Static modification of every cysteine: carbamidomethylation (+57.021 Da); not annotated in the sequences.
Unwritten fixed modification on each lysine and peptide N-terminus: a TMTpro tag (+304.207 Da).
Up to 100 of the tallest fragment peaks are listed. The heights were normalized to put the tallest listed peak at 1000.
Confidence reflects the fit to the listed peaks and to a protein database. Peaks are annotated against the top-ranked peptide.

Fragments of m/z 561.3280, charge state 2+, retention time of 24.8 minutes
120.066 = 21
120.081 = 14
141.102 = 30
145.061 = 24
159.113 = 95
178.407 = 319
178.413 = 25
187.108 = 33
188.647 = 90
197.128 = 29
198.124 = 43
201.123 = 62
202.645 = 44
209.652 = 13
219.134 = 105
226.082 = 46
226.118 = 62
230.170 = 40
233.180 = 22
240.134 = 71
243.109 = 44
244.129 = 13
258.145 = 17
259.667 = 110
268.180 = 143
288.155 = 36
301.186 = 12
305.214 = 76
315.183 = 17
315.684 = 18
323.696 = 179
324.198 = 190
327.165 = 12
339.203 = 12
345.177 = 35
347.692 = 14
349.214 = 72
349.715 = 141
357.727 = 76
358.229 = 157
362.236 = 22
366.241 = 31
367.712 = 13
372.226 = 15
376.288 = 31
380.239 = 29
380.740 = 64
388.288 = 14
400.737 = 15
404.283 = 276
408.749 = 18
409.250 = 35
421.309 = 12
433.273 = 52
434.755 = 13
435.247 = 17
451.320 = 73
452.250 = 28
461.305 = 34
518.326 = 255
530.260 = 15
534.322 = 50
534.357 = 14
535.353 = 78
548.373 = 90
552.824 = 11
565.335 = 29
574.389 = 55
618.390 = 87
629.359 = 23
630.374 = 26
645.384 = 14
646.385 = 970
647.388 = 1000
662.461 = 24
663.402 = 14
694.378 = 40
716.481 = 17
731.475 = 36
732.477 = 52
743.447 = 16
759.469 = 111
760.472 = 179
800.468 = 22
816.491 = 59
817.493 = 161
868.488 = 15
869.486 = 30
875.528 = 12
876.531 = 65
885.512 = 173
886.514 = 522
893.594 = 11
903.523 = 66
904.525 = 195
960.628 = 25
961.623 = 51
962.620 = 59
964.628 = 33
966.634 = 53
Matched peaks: 120.066 y1 +T; 219.134 y2 +V; 404.283 b1 +V; 518.326 b2 +N; 646.385 b3 +Q; 759.469 b4 +I; 816.491 b5 +G; 903.523 b6 +S; 201.123 y2-H2O; 288.155 y3-H2O; 345.177 y4-H2O; 629.359 b3-NH3; 885.512 b6-H2O; 376.288 a1; 618.390 a3; 731.475 a4; 875.528 a6; 226.118 int(GSV-H2O); 240.134 int(IGS-H2O); 244.129 int(GSV); 258.145 int(IGS); 305.214 tag ion
Putative peptide: VNQIGSVT (prob. 0.99)
Modified residues: only the fixed ones; Elemental formula: C42[13C]7H85N11[15N]2O16; Calculated mass: 1120.6413 Da; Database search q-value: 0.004; Measured neutral mass: 1120.641 Da; Cleavage: one end was not made by the enzyme; Stretches of unproven order: none

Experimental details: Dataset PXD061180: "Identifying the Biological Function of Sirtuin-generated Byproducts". The sample analysed here came from Homo sapiens. Sample conditions: strain: HCT116; material: cell lysate; extract: soluble fraction after 48-58 °C heat gradient; multiplexed treatments: water control, O-acetyl-ADP-ribose, ADP-ribose, nicotinamide, NAD, AMP (1 mM each). Proteins were cut into peptides with trypsin. Fragmentation: HCD; instrument: Orbitrap Fusion Lumos.